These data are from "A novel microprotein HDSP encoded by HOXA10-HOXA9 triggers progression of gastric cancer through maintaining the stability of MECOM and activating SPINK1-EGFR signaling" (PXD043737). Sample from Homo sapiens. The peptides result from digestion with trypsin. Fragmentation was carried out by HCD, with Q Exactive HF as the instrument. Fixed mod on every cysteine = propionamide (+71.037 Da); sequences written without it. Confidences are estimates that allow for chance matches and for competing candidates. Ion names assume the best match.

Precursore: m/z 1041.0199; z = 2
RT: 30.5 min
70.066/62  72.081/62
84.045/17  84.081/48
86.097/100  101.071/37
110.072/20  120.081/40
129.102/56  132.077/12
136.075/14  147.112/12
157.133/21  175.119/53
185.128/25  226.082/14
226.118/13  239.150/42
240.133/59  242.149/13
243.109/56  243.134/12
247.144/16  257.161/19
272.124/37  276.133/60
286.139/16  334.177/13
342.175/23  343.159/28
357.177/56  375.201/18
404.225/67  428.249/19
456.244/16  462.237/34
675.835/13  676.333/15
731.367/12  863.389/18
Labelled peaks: 175.119 is y1, 404.225 is y4, 863.389 is y9, 675.835 is y13++, 185.128 is b2, 242.149 is b3, 357.177 is b4, 456.244 is b5, 731.367 is b7, 157.133 is a2, 428.249 is a5, 247.144 is internal VF, 257.161 is internal QK, 272.124 is internal GDV, 276.133 is internal FQ, 286.139 is internal IGD, 375.201 is internal VFQ, 70.066 is imm P, 72.081 is imm V, 84.045 is imm E-H2O, 84.081 is imm K-NH3, 86.097 is imm L/I, 101.071 is imm Q, 120.081 is imm F, 136.075 is imm Y, 676.333 is y13++ iso1
Ranked matches:
#1 AIGDVFQKPYVSGEADAASR 90%
Modified residues: none | Formula: C91H141N25O31 | Share of listed intensity explained: 69% | Bond coverage: 8 of 19 | From protein: Protein phosphatase 1F (PPM1F, P49593) | Taxon: Homo sapiens | Observed mass: 2080.025 Da